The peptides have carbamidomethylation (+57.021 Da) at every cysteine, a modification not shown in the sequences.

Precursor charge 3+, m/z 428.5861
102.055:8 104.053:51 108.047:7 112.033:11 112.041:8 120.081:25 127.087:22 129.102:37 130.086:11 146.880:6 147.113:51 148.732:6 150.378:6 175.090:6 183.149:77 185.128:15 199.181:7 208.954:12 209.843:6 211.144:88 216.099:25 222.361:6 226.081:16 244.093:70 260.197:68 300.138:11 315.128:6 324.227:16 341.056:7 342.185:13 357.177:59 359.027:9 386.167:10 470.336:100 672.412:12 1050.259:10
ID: NEIAALAMPIIK
Reliability: 99%
Elemental formula: C58H102N14O16S | Theoretical neutral mass: 1282.7319 Da | Precursor error: +3.6 ppm | Share of listed intensity explained: 81% | Cleavages seen: 6 of 11 | Protein: Lipoprotein (TPE_0850, S6A389) | Order not fixed by the main ion series: N1-E2, A4-L6, A7-M8, P9-I10
Fragment ions: 147.113 [y1], 260.197 [y2], 470.336 [y4], 672.412 [y6], 244.093 [b2], 357.177 [b3], 129.102 [y1-H2O], 130.086 [y1-NH3], 226.081 [b2-H2O], 216.099 [a2], 183.149 [PI-CO internal], 185.128 [IA internal], 211.144 [PI internal], 300.138 [AMP internal], 324.227 [PII internal], 342.185 [MPI internal], 102.055 [imm(E)], 104.053 [imm(M)]

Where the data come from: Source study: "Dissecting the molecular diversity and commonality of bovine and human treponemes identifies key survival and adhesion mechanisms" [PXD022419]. Recorded for this sample: organism: Treponema pedis; material: cell pellet. Proteins were subjected to digestion with trypsin. Instrument = Q Exactive.